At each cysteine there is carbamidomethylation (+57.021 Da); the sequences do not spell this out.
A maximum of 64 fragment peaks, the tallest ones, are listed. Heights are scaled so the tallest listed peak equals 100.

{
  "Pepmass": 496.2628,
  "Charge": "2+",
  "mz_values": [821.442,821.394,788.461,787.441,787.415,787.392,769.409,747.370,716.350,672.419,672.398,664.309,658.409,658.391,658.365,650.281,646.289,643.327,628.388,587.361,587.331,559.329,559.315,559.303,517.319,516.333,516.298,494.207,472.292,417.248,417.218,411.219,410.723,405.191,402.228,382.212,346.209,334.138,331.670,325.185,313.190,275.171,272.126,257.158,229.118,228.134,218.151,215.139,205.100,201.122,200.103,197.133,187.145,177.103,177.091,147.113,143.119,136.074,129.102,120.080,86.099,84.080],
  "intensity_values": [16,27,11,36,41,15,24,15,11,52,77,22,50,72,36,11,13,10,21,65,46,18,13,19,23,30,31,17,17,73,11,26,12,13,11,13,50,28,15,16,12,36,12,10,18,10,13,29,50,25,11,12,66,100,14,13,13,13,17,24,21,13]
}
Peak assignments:
mz,ion
147.113,y1
218.151,y2
275.171,y3
346.209,y4
417.248,y5
587.361,y7
658.391,y8
787.441,y9
205.100,b2
334.138,b3
129.102,y1-H2O
201.122,y2-NH3
769.409,y9-H2O
177.103,a2
200.103,AAG internal
272.126,EAA internal
313.190,AAVA internal
84.080,Imm-K-NH3
120.080,Imm-F
Likeliest peptide: GFEAAVAAGAK
Est. probability: 99%
Modifications: none
Calculated monoisotopic mass: 990.5134 Da
Mass error: -2.4 ppm
Matched intensity: 41%
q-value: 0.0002
Organism: Homo sapiens
Observed mass: 990.511 Da
Residues whose order the peaks leave open: G1-F2, A5-V6

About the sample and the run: The sample comes from Homo sapiens. The digestion used trypsin. The peptides were measured on TripleTOF 5600.